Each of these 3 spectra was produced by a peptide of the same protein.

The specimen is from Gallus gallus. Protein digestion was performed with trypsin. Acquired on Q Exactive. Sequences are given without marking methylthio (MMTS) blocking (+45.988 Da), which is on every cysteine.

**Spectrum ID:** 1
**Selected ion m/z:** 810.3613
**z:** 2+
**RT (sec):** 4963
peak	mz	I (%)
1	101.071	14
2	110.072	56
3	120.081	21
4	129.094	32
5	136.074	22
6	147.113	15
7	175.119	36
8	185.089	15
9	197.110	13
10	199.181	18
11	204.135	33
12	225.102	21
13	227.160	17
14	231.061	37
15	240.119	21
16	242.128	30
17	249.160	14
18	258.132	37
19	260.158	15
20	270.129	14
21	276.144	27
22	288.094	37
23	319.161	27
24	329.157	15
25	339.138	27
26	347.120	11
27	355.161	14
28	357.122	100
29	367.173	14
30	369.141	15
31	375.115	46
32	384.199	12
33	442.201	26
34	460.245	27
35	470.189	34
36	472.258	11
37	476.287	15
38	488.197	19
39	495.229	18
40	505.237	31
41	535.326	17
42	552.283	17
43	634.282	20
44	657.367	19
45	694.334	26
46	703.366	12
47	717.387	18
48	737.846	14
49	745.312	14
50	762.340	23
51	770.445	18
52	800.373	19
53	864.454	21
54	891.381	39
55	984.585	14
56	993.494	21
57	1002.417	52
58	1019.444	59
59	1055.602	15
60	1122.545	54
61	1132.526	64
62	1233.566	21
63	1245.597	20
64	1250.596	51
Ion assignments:
ion	m/z
y1 +K	147.11
y2 +G	204.14
y3 +D	319.16
y4 +W	505.24
y5 +E	634.28
y6 +Q	762.34
y7 +E	891.38
y8 +Q	1019.44
y9 +I	1132.53
y10 +L	1245.60
b2 +DD	231.06
b4 +GS	375.12
b5 +L	488.20
y6-NH3	745.31
y8-NH3	1002.42
b5-H2O	470.19
a4	347.12
imm. Q	101.07
Best hit: DDGSLIQEQEWDGK
Estimated confidence: 99%
Also possible: none

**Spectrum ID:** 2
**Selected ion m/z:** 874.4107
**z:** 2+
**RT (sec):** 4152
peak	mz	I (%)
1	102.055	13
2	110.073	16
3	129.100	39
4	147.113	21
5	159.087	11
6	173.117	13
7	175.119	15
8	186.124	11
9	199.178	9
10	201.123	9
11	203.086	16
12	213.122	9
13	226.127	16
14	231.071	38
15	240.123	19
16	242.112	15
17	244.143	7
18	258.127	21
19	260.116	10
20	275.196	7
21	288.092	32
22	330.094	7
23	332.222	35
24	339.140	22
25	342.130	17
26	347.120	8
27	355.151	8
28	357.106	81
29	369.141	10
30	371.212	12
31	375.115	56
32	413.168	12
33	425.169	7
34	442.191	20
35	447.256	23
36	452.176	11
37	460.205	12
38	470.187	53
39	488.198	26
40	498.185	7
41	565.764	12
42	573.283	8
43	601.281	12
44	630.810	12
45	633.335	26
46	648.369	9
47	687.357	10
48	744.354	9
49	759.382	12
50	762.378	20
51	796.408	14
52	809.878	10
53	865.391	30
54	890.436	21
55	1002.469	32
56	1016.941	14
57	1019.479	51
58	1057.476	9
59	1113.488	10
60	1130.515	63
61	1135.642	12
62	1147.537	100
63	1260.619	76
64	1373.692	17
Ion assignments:
ion	m/z
y1 +K	147.11
y4 +DGK	447.26
y5 +W	633.34
y6 +E	762.38
y7 +Q	890.44
y8 +E	1019.48
y9 +Q	1147.54
y10 +I	1260.62
y10 2+	630.81
y11 2+ +L	687.36
y13 2+ +GS	759.38
b4	375.12
b5 +L	488.20
b6 +I	601.28
y9-NH3	1130.52
y9-NH3 2+	565.76
b4-H2O	357.11
b5-H2O	470.19
a4	347.12
a5	460.21
int(GK)	186.12
int(SL)	201.12
imm. E	102.06
Best hit: DDGSLIQEQEWDGKK
Estimated confidence: 99%
Also possible: none

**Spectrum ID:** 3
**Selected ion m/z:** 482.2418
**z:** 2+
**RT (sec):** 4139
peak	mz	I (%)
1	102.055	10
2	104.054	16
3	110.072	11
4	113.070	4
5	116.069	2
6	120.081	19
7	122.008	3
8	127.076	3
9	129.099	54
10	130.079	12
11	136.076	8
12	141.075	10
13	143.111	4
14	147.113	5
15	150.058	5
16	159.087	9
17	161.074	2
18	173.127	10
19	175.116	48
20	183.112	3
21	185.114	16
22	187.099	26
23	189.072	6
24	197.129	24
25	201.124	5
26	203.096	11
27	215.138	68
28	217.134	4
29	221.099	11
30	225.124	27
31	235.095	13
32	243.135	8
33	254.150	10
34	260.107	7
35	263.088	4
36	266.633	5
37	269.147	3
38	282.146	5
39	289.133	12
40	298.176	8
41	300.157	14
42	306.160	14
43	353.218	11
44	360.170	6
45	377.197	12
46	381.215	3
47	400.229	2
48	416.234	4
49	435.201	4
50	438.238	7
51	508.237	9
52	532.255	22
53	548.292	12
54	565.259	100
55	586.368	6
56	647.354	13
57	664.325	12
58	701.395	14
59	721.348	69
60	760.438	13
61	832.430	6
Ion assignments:
ion	m/z
y1 +R	175.12
y2 +M	306.16
y3 +A	377.20
y4 +M	508.24
y5 +G	565.26
y6 +V	664.33
y7 +G	721.35
b2 +EL	243.14
b3 +G	300.16
y2-NH3	289.13
y3-NH3	360.17
b2-H2O	225.12
b3-H2O	282.15
b4-H2O	381.22
b5-H2O	438.24
a1	102.06
a2	215.14
int(GMA)	260.11
imm. M	104.05
Best hit: ELGVGMAMR
Estimated confidence: 99%
Also possible: none

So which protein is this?
Fatty acid binding protein 5 (FABP5, A0A1D5PPQ2).

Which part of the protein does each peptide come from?
ELGVGMAMR (181-189), DDGSLIQEQEWDGK (247-260), DDGSLIQEQEWDGKK (247-261).

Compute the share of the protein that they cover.
24 of the 291 residues, or 8%.